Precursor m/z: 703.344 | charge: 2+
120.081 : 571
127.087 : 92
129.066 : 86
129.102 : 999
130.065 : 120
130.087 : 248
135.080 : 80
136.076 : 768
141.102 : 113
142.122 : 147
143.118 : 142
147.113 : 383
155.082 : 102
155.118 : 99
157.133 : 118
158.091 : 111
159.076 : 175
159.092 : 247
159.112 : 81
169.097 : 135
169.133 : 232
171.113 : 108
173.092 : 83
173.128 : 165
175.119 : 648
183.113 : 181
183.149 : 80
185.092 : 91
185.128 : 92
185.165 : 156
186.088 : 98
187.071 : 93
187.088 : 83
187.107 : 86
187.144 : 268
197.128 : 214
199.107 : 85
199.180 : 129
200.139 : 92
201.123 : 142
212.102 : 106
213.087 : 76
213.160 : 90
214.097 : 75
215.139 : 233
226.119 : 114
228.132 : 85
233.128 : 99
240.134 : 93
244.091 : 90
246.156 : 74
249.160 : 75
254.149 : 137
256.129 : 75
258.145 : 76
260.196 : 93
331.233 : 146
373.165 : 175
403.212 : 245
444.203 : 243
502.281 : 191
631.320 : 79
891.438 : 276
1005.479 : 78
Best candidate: ITGENPYEVPMR
Estimated probability: 99%
Elemental formula: C61H96N16O20S; Explained intensity: 30%; From protein: succinate dehydrogenase (IPN02_11340, A0A936TDI7); Position in protein: 386-397; Measured neutral mass: 1404.673 Da; Residues the ladder does not order: I1-T2, G3-E4, P6-Y7, P10-M11
Peaks accounted for: 136.08 Y immonium, 158.09 y1-17, 175.12 y1, 187.14 a2, 197.13 b2-18, 215.14 b2, 254.15 b3-18, 403.21 y3, 502.28 y4, 631.32 y5, 891.44 y7, 1005.48 y8

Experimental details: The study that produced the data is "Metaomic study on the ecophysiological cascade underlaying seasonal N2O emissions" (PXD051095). Bead-beating in TEAB/NaDOC/B-PER, TCA precipitation, urea, DTT/IAA, trypsin digestion, HLB SPE; nanoLC C18 150-min gradient on Q Exactive Plus, DDA top10 HCD. Conditions of this sample: organism: wastewater treatment plant microbial community; extract: total protein, tryptic peptides. enzyme=trypsin. Fragmentation: HCD; instrument: Q Exactive Plus.